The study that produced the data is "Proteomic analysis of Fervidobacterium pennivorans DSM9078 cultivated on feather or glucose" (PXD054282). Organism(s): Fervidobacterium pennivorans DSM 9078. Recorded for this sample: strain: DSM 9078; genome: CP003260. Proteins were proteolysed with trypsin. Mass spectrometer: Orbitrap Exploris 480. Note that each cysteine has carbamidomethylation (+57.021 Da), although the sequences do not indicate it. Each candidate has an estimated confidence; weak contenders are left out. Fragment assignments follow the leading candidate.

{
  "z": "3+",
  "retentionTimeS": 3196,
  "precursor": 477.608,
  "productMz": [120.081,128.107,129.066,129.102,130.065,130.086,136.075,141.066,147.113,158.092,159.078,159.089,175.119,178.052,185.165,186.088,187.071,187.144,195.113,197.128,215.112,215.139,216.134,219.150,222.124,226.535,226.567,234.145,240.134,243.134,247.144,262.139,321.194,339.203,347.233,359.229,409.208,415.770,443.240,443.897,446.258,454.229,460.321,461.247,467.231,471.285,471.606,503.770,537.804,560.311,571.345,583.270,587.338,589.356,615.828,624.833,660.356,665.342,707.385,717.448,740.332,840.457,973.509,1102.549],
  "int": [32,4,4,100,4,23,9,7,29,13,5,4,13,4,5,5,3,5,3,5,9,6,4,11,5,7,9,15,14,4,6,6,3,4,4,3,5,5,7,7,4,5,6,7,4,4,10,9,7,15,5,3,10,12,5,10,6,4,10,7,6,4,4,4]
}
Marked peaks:
129.102  y1-H2O
130.086  y1-NH3
147.113  y1
216.134  y2-H2O
234.145  y2
240.134  b2-H2O
339.203  b3-H2O
347.233  y3
359.229  y6 2+
415.770  y7 2+
454.229  b4-H2O
471.285  y8-H2O 2+
471.606  p-H2O 3+
537.804  y9 2+
571.345  y5-H2O
583.270  b5-H2O
587.338  y10 2+
589.356  y5
717.448  y6
Likeliest peptide: EKVDELKELLSK - 99%
Elemental formula: C63H111N15O22 | Calculated mass: 1429.8028 Da | Share of listed intensity explained: 46% | Cleavages seen: 8 of 11 | Source protein: Reverse gyrase (rgy, H9UDK4) | Position in protein: 347-358 | Species: Fervidobacterium pennivorans